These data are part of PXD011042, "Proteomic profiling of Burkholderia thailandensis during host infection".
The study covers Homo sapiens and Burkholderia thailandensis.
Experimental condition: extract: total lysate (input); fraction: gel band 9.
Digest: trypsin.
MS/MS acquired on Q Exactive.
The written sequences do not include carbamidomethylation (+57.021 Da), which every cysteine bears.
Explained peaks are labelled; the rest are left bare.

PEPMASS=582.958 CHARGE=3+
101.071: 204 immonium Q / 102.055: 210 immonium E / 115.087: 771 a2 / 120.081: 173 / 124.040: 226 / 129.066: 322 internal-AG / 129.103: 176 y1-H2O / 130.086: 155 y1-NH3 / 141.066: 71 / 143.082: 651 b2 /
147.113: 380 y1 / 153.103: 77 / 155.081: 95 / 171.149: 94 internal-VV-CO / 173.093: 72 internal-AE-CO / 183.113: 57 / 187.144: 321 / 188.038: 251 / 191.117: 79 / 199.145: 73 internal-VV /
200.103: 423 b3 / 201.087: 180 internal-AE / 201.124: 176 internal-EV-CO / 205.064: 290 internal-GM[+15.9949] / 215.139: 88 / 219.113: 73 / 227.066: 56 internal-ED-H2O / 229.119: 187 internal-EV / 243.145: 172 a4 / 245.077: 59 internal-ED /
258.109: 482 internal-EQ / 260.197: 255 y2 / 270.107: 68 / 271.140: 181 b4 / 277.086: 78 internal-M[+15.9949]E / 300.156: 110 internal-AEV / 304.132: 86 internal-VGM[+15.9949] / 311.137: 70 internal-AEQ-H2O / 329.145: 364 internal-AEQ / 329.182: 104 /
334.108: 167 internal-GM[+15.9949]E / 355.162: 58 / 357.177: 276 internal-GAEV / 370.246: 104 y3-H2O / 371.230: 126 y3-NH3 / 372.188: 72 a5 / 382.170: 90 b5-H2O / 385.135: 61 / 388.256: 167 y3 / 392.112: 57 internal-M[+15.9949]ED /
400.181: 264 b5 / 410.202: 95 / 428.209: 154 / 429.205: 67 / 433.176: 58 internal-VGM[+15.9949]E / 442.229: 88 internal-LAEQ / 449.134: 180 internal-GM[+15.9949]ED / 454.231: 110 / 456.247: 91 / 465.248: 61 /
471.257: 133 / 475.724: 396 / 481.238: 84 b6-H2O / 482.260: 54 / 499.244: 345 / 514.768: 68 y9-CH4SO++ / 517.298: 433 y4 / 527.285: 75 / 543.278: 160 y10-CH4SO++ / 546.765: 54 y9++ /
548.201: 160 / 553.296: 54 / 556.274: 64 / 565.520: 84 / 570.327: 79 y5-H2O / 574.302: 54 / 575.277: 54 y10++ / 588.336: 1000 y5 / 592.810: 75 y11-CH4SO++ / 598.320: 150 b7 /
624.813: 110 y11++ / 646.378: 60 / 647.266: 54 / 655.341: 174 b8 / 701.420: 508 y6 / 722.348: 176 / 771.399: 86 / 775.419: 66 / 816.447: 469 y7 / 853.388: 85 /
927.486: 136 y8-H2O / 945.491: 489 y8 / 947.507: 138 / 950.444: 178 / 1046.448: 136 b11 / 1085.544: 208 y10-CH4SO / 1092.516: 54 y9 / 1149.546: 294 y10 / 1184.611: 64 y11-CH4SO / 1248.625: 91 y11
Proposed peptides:
1) AAGAEVVGM[+15.9949]EDLAEQIK | 99%
Modified residues: oxidation on M9; Calculated mass: 1745.8506 Da; Cleavages seen: 15 of 16; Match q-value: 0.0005; Species: Burkholderia thailandensis; Neutral mass: 1745.852 Da; Order not fixed by the main ion series: none